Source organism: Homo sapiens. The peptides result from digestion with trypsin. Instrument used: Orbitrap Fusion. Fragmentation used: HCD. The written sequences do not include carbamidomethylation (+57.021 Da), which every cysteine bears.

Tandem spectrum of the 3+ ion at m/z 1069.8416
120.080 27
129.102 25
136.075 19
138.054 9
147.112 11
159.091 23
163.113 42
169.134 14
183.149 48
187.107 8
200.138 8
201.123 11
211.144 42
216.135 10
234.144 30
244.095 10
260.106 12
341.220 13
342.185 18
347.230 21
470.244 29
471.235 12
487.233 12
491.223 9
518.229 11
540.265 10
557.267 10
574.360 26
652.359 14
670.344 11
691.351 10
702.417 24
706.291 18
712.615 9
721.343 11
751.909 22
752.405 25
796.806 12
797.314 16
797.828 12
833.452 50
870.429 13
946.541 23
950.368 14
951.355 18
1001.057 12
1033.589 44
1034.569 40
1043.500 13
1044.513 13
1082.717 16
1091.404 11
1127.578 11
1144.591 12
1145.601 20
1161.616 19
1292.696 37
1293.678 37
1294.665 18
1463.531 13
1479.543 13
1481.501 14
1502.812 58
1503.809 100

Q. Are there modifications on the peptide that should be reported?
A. The answer is yes: oxidation on M2.

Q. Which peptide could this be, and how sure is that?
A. AM[+15.9949]EGLGMDEGDGEGNILPIMQSIMQNLLSK
Estimated confidence: highly likely, 90%
Lower-ranked matches: AMEGLGM[+15.9949]DEGDGEGNILPIMQSIMQNLLSK - less likely, 5%
The doubt is over which residue is modified.

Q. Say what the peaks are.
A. 129.102 is y1-18 | 147.112 is y1 | 216.135 is y2-18 | 234.144 is y2 | 244.095 is int GEG | 341.220 is int NIL | 342.185 is int PIM | 347.230 is y3 | 470.244 is int PIMQ | 487.233 is int IMQN | 518.229 is b5 | 574.360 is y5 | 702.417 is y6 | 706.291 is b7 | 751.909 is y13(2+) | 752.405 is y13(2+)+i | 833.452 is y7 | 946.541 is y8 | 950.368 is b9 | 1033.589 is y9 | 1034.569 is y19-18(2+) | 1144.591 is y10-17 | 1161.616 is y10 | 1292.696 is y11 | 1479.543 is b15 | 1502.812 is y13 | 1503.809 is y13+i